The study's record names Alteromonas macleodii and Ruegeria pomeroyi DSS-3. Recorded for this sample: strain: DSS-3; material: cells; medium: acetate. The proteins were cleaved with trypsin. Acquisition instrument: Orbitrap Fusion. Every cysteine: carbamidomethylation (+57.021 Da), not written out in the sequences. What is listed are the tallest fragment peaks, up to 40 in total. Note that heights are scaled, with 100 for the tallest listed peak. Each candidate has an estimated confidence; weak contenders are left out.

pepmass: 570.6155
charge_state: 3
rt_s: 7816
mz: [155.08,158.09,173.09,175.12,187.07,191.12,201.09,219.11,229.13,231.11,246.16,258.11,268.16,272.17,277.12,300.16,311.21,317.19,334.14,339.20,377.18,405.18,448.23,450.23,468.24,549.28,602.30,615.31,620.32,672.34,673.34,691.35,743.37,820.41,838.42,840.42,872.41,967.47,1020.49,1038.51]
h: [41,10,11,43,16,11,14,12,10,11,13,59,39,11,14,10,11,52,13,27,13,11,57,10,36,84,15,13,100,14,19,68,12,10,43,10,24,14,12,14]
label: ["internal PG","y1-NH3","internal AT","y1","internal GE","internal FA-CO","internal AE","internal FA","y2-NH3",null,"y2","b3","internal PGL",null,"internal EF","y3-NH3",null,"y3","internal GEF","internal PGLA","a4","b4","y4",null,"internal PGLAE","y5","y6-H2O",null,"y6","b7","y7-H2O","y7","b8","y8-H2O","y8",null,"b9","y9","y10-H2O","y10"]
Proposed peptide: AGEFPGLAEFAATMAAR
Reliability: 0.90
Close rivals: none close
Monoisotopic mass: 1708.8243 Da
Precursor mass error: +0.2 ppm
Residues whose order the peaks leave open: A1-E3, P5-L7